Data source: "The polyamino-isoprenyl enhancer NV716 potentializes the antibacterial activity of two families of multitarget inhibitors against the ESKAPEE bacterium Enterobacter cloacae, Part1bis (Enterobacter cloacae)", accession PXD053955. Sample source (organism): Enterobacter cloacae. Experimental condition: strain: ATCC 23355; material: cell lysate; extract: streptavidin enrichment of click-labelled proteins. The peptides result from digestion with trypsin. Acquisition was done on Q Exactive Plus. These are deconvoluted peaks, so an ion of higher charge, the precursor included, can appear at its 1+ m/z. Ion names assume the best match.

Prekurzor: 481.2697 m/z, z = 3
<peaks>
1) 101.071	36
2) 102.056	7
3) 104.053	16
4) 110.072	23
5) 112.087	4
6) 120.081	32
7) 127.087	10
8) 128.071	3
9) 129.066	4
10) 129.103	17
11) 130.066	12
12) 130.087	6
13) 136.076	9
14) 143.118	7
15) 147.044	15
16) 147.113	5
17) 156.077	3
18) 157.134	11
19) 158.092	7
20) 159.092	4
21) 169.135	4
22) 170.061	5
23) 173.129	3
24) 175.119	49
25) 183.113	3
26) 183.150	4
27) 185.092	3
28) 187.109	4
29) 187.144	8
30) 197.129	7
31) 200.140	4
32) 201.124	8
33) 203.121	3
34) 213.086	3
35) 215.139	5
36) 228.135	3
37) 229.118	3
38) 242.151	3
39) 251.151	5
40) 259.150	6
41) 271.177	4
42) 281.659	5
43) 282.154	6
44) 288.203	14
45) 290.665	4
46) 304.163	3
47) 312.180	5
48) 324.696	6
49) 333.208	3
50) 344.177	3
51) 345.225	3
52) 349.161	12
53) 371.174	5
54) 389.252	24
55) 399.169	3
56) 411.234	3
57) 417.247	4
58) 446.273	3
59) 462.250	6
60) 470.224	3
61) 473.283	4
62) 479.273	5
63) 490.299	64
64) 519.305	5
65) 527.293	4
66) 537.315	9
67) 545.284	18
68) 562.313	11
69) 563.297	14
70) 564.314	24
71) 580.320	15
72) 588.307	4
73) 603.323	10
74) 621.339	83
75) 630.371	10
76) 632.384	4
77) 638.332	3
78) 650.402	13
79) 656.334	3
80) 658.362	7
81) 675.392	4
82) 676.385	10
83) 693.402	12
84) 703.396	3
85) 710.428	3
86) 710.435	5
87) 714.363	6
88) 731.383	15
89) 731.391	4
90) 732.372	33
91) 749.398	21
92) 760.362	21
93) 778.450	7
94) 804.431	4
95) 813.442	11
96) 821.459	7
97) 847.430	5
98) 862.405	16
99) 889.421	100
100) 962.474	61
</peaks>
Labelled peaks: y5+ (621.34), y4+ (490.30), y1+ (175.12), immonium Q (101.07), y6-NH3+ (732.37), y3+ (389.25), immonium H (110.07), y6+ (749.40), immonium M (104.05), b5+ (580.32), y6-H2O+ (731.38), y2+ (288.20), b5-NH3+ (563.30), b6+ (693.40), b3-NH3+ (349.16), b5-H2O+ (562.31), b6-NH3+ (676.39), y5-H2O+ (603.32), int LT-CO (187.14), y1-NH3+ (158.09), b7+ (821.46), int LT-H2O (197.13), b4-NH3+ (462.25), b5-H2O++ (281.66), int LT (215.14), b4+ (479.27), int HL (251.15), b7-NH3+ (804.43), y2-NH3+ (271.18), b5++ (290.67), b6-H2O+ (675.39), immonium R-NH3 (112.09), b7++ (411.23), int LQ (242.15)
Leading candidate: K[+43.0058]GHLTLQMTTLR (confidence 80%) or [+43.0058]-KGHLTLQMTTLR (confidence 5%)
Localization is not certain.
From protein: Phenylalanine--tRNA ligase alpha subunit (pheS, A0AA42QZR0)
Taxon: Enterobacter cloacae